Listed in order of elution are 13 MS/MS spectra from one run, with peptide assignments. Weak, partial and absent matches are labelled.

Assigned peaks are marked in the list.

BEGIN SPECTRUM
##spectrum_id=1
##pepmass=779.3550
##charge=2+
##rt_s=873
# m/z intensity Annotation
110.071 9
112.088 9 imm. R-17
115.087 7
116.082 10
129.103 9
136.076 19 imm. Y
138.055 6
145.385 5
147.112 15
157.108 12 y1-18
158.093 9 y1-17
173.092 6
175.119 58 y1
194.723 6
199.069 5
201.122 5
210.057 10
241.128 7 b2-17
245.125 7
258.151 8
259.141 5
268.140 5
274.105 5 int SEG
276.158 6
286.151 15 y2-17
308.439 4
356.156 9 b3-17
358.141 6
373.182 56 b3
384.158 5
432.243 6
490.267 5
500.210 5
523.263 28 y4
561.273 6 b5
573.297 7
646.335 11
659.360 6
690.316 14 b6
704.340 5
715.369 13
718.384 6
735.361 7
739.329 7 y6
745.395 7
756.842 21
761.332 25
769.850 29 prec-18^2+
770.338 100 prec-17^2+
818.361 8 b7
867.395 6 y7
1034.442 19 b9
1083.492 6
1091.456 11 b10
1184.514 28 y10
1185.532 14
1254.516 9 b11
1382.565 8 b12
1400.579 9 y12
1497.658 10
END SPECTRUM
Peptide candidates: {"RTDTSEQSEGYQR at M+1": "99%"}
Share of listed intensity explained: 62%
Precursor neutral mass: 1556.695 Da (M+1 peak)
Order not fixed by the main ion series: T2-D3, T4-S5, S8-E9

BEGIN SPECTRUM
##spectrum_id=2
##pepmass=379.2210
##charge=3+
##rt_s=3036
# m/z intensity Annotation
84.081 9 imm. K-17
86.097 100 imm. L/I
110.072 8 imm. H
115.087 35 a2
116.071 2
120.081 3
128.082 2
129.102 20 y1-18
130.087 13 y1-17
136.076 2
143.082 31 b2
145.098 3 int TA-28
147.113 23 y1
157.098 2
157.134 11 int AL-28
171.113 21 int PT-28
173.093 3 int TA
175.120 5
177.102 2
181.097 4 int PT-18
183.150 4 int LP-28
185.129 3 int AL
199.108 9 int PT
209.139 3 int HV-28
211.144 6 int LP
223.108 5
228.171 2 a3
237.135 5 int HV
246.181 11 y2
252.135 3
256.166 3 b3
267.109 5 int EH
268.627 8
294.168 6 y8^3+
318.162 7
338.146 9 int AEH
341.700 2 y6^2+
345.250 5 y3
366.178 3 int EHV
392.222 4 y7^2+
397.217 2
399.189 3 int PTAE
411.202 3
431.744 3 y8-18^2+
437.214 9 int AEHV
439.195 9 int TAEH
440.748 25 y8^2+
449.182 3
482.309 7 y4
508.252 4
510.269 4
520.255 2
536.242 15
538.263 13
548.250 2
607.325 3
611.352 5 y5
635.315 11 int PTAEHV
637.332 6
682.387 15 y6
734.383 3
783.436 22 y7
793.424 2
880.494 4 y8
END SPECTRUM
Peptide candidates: {"AALPTAEHVVK": "99%"}
Share of listed intensity explained: 82%
Precursor neutral mass: 1134.641 Da
Order not fixed by the main ion series: none

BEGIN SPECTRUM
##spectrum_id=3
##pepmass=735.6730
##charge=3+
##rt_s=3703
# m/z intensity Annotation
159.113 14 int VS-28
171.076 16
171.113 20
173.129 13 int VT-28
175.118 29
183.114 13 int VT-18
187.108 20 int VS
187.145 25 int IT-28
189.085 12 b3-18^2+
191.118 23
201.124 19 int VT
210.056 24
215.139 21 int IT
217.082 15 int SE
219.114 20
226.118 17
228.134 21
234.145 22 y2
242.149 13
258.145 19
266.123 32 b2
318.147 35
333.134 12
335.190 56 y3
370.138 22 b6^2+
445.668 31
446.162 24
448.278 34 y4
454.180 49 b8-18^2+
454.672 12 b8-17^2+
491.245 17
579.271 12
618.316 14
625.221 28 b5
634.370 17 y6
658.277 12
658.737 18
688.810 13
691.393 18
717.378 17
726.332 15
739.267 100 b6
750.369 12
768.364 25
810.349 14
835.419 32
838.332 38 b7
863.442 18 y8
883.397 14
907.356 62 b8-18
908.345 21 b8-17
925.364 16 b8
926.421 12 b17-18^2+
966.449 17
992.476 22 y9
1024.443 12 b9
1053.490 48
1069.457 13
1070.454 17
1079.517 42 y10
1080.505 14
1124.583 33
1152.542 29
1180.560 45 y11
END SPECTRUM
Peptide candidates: {"HQEDDNVSVTSENDSVITSK at M+1": "99%"}
Share of listed intensity explained: 53%
Precursor neutral mass: 2203.997 Da (M+1 peak)
Order not fixed by the main ion series: H1-Q2, E3-D5, N13-D14, S15-V16, S19-K20

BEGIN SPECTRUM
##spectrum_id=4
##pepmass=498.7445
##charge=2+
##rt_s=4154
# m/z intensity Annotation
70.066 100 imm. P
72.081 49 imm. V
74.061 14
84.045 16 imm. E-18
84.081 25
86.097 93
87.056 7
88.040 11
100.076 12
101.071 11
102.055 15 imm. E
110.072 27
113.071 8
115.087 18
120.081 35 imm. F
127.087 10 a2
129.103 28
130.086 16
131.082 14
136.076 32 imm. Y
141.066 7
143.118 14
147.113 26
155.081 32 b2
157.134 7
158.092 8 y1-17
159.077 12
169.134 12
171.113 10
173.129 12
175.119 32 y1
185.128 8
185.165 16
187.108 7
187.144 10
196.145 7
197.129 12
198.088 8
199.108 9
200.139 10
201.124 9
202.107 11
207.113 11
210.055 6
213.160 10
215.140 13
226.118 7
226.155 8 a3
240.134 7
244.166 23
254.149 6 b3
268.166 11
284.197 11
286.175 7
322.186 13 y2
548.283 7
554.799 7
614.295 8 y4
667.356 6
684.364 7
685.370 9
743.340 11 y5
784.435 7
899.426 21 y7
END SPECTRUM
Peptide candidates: {"PGVEYEFR": "98%"}
Share of listed intensity explained: 38%
Precursor neutral mass: 995.474 Da
Order not fixed by the main ion series: Y5-E6

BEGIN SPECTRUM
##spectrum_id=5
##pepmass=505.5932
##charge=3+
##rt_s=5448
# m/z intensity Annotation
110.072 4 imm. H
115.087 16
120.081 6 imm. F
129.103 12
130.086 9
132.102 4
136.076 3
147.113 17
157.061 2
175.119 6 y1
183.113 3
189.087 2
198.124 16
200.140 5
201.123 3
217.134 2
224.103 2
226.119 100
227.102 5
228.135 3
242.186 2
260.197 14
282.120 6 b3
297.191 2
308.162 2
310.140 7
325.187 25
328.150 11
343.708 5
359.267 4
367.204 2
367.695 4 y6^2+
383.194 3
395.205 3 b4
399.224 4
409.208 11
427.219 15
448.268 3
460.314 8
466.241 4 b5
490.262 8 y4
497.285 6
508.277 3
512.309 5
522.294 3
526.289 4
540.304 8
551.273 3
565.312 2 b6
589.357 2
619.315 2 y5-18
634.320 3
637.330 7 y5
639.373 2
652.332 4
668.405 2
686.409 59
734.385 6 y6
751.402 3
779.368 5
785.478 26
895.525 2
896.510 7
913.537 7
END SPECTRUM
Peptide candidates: {"SGHIAVDTPFSVER": "90%"}
Share of listed intensity explained: 11%
Precursor neutral mass: 1513.758 Da
Order not fixed by the main ion series: S1-H3, D7-T8, S11-E13

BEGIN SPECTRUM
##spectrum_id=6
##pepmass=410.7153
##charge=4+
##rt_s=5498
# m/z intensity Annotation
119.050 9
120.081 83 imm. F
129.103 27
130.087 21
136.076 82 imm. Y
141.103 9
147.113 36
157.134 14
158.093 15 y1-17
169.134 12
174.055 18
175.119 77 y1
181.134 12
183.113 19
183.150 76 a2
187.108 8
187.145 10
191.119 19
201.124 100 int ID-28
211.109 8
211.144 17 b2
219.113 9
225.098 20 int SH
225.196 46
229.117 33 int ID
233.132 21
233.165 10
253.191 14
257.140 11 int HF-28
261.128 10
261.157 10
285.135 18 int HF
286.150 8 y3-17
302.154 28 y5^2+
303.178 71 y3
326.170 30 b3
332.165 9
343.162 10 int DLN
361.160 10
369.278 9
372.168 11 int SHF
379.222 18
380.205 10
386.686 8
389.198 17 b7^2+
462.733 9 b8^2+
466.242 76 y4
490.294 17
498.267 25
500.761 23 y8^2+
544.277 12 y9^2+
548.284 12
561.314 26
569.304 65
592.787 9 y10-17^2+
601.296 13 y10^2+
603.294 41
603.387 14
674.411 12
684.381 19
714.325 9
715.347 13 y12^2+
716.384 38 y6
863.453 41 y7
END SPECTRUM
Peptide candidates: {"PIDLNSHFIHYGAR": "99%"}
Share of listed intensity explained: 59%
Precursor neutral mass: 1638.832 Da
Order not fixed by the main ion series: P1-I2, G12-A13

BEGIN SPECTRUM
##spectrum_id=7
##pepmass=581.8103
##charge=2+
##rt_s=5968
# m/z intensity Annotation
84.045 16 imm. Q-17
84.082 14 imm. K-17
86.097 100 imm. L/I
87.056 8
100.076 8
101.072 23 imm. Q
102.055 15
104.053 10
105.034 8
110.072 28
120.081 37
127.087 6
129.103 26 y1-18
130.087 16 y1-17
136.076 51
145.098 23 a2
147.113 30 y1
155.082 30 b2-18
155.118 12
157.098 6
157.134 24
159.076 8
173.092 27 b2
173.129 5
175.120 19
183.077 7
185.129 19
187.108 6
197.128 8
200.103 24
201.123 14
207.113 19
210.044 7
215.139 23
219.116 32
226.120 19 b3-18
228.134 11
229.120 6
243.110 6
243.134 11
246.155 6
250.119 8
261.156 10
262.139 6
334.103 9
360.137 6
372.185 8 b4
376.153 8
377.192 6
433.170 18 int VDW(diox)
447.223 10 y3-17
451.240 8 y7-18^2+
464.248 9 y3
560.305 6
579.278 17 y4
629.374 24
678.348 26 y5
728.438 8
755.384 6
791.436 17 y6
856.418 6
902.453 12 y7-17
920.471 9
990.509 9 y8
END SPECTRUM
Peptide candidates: {"ATAQIVDW(diox)VK": "90%"}
Share of listed intensity explained: 45%
Precursor neutral mass: 1161.606 Da
Order not fixed by the main ion series: A1-T2, A3-Q4, W8-V9

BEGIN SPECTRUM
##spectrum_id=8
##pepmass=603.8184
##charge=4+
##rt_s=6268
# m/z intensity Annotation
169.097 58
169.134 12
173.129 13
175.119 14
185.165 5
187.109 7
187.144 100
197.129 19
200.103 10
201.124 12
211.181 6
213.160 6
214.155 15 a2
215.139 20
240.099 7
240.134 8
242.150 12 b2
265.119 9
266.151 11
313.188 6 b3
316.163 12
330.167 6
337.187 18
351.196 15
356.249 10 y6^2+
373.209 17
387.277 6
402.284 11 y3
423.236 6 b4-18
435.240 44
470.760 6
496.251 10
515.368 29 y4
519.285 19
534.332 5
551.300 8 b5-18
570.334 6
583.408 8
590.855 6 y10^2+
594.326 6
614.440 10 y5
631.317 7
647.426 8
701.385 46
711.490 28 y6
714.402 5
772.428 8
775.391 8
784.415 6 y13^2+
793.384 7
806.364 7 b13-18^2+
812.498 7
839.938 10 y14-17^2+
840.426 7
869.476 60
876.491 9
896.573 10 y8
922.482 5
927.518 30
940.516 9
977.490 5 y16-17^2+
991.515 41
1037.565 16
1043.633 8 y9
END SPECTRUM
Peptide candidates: {"QLAQQFQEEEHFNAPVIVRK at M+1": "95%"}
Share of listed intensity explained: 20%
Precursor neutral mass: 2411.244 Da (M+1 peak)
Order not fixed by the main ion series: Q1-L2, Q4-Q7, N13-A14, V18-K20

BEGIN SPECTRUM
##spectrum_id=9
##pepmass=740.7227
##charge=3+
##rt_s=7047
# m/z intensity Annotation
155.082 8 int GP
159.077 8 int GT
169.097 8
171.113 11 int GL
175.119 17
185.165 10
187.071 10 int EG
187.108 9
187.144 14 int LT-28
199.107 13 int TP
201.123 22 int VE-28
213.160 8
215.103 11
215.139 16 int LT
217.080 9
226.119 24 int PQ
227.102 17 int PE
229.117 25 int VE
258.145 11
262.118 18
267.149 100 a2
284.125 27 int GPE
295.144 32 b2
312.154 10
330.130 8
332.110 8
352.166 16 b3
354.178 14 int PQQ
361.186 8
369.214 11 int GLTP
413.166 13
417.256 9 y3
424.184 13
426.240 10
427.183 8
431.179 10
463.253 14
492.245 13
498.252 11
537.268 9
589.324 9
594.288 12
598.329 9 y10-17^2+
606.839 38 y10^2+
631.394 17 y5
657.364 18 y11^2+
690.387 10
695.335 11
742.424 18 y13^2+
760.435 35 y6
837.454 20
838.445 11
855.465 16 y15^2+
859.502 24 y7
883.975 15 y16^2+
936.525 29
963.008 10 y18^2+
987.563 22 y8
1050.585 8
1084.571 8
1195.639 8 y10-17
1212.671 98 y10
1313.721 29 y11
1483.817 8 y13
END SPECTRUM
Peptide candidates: {"FFGTGPEGLTPQQVETLRNK at M+1": "99%"}
Share of listed intensity explained: 68%
Precursor neutral mass: 2219.146 Da (M+1 peak)
Order not fixed by the main ion series: P6-E7, G8-L9, P11-Q12, T16-L17, R18-K20

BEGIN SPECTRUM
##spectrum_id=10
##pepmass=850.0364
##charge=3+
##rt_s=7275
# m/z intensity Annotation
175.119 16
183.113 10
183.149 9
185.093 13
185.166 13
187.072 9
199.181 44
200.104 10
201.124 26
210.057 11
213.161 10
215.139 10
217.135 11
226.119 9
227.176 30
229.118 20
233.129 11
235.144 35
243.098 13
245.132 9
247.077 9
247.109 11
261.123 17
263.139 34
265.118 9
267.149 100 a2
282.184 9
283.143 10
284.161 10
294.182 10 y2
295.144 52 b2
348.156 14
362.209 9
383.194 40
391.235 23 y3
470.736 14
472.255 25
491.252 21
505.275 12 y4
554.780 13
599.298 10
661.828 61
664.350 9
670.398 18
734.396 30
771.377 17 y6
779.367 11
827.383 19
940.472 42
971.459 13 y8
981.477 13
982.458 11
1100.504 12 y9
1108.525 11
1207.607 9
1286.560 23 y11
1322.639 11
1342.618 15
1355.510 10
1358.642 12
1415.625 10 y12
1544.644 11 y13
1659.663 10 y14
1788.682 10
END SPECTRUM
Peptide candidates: {"FFYTTVEDEEGEEAEHENPFK at M+1": "99%"}
Share of listed intensity explained: 25%
Precursor neutral mass: 2547.087 Da (M+1 peak)
Order not fixed by the main ion series: Y3-E7, G11-E12, A14-E15, H16-E17, F20-K21

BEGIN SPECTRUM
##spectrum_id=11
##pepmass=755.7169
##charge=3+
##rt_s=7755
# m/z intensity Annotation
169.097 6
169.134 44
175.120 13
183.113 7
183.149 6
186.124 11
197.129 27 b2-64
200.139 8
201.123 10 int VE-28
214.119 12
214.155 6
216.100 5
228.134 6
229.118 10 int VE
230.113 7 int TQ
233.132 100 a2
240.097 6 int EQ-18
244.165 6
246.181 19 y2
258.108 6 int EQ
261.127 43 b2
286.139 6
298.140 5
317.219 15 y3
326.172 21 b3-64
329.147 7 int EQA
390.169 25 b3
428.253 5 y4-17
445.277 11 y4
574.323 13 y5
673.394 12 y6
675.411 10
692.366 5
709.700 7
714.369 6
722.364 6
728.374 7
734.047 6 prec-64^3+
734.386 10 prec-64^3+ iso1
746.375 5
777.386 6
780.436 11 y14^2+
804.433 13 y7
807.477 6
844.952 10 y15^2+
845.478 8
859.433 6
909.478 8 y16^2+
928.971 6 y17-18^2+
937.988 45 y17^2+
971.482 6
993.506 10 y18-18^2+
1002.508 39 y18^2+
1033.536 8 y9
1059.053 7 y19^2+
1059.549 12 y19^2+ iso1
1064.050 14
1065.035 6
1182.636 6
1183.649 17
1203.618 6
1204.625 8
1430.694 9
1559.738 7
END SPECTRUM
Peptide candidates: {"M(ox)LEGEETRVGLTQMVEQAVK at M+1": "99%"}
Share of listed intensity explained: 64%
Precursor neutral mass: 2264.129 Da (M+1 peak)
Order not fixed by the main ion series: T7-L11, T12-Q13, V19-K20

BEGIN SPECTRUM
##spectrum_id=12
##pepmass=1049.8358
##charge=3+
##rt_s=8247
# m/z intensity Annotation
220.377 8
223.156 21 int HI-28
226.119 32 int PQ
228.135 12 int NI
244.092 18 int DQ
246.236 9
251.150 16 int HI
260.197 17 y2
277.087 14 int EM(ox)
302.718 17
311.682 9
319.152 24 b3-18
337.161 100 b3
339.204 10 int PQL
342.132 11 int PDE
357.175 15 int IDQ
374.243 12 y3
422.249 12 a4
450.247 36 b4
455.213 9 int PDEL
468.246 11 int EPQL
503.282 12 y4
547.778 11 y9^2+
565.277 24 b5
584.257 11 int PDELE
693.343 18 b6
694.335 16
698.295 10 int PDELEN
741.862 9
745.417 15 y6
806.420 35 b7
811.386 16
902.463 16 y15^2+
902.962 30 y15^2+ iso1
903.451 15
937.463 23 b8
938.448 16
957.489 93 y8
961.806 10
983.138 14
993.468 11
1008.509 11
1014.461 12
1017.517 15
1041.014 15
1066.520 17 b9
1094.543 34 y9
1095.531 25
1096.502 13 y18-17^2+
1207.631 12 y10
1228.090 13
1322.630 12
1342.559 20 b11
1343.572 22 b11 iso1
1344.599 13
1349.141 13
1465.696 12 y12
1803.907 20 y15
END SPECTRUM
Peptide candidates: {"AQHIDQLMEM(ox)EPQLEELHPDELENIK at M+2": "80%", "AQHIDQLM(ox)EMEPQLEELHPDELENIK at M+2": "15%"}
Precursor neutral mass: 3146.486 Da (M+2 peak)

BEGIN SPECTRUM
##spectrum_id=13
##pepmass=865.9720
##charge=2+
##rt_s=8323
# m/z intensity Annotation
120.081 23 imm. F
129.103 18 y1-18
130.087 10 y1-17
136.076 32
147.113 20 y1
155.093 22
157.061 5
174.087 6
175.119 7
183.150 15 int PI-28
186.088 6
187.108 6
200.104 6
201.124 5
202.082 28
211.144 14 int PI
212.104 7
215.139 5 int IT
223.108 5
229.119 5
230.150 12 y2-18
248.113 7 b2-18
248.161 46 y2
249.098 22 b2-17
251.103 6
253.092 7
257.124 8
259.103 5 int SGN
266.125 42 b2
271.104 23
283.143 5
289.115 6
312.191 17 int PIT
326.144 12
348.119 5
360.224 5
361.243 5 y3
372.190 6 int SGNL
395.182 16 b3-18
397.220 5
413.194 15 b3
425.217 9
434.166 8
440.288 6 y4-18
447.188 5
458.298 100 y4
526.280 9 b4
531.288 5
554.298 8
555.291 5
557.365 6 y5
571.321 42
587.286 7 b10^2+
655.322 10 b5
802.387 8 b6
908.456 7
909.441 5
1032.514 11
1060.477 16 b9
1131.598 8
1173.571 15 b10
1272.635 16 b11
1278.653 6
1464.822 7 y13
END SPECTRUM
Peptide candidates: {"HQFLEFSGNLVPITK at M+1": "99%"}
Share of listed intensity explained: 60%
Precursor neutral mass: 1729.929 Da (M+1 peak)
Order not fixed by the main ion series: H1-Q2, S7-N9

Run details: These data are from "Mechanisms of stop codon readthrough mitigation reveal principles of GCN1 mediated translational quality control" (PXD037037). Organisms in this study: Caenorhabditis elegans and Homo sapiens. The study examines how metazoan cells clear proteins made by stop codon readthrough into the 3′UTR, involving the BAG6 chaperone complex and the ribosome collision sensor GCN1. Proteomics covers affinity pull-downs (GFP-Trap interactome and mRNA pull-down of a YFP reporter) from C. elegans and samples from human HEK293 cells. Proteins were proteolysed with trypsin. Measured on Q Exactive HF (HCD).